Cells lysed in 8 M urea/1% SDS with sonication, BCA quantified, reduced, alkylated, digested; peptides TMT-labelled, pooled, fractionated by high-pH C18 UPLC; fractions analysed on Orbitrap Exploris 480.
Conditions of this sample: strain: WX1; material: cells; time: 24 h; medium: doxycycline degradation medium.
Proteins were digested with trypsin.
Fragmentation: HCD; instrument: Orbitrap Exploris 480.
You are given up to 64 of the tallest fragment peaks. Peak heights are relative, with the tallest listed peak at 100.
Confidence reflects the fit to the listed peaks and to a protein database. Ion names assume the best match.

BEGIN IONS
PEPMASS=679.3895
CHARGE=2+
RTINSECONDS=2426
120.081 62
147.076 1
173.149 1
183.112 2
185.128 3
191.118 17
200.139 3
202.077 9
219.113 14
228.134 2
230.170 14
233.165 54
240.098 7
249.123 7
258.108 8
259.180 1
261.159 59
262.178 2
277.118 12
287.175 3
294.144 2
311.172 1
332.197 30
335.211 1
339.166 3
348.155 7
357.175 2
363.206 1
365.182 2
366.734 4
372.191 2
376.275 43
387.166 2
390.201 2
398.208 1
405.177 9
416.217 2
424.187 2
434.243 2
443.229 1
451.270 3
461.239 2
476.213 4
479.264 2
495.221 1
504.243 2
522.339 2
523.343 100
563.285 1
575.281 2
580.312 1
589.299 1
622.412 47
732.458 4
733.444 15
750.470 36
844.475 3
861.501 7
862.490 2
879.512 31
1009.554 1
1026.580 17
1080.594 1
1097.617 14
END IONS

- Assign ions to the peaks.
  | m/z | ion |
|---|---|
| 376.275 | y1 |
| 523.343 | y2 |
| 622.412 | y3 |
| 750.470 | y4 |
| 879.512 | y5 |
| 1026.580 | y6 |
| 1097.617 | y7 |
| 261.159 | b2 |
| 332.197 | b3 |
| 479.264 | b4 |
| 732.458 | y4-H2O |
| 733.444 | y4-NH3 |
| 861.501 | y5-H2O |
| 862.490 | y5-NH3 |
| 1009.554 | y6-NH3 |
| 1080.594 | y7-NH3 |
| 233.165 | a2 |
| 451.270 | a4 |
| 185.128 | LA internal |
| 191.118 | AF-CO internal |
| 200.139 | QV-CO internal |
| 219.113 | AF internal |
| 228.134 | QV internal |
| 240.098 | EQ-H2O internal |
| 249.123 | FE-CO internal |
| 258.108 | EQ internal |
| 277.118 | FE internal |
| 339.166 | EQV-H2O internal |
| 348.155 | AFE internal |
| 357.175 | EQV internal |
| 387.166 | FEQ-H2O internal |
| 405.177 | FEQ internal |
| 461.239 | LAFE internal |
| 476.213 | AFEQ internal |
| 504.243 | FEQV internal |
| 120.081 | imm(F) |
| 230.170 | cleaved tag |

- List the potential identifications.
  FLAFEQVFK[+229.1629] 0.99